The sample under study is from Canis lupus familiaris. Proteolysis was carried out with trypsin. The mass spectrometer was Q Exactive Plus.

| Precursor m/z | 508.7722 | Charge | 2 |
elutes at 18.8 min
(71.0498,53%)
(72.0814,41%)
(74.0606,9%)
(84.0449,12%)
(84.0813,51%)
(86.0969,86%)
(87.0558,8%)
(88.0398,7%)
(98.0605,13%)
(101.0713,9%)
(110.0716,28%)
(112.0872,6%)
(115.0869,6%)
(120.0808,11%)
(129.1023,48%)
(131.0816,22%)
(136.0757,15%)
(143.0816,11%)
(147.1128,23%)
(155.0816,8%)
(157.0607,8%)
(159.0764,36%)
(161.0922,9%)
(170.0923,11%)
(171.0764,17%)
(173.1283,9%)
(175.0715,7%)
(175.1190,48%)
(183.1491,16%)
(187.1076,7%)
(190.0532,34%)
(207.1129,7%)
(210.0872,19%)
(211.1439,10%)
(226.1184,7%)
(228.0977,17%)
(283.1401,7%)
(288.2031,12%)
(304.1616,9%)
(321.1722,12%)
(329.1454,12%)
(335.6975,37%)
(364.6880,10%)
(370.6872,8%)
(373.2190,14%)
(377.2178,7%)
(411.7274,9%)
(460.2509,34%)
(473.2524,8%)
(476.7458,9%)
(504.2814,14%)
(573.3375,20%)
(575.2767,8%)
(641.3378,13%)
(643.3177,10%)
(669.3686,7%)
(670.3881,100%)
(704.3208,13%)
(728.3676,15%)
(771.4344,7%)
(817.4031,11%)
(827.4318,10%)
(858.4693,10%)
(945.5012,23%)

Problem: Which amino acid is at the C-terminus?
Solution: Arginine, written R.

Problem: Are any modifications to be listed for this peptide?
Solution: None to report.

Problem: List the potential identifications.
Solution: ASSTPLSPTR
P(correct): 99%

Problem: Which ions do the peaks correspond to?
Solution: imm. T (74.0606); imm. L/I (86.0969); imm. R-17 (112.0872); a(2) (131.0816); int SS-18 (157.0607); b(2) (159.0764); int SS (175.0715); y(1) (175.1190); int PL-28 (183.1491); int PL (211.1439); b(3)-18 (228.0977); b(4)-18 (329.1454); y(6)(2+) (335.6975); y(3) (373.2190); y(7)-18(2+) (377.2178); y(4) (460.2509); y(9)(2+) (473.2524); y(5) (573.3375); y(6) (670.3881); y(7) (771.4344); y(8) (858.4693); y(9) (945.5012)

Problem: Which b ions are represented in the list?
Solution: b2.

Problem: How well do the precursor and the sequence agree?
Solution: theoretical_mz=508.7722; error=0.0 ppm.

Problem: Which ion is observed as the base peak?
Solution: Ion y(6) is the peak at m/z 670.3881: the last 6 residues (PLSPTR), charge 1+.

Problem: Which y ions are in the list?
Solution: y1, y3, y4, y5, y6, y7, y8 and y9.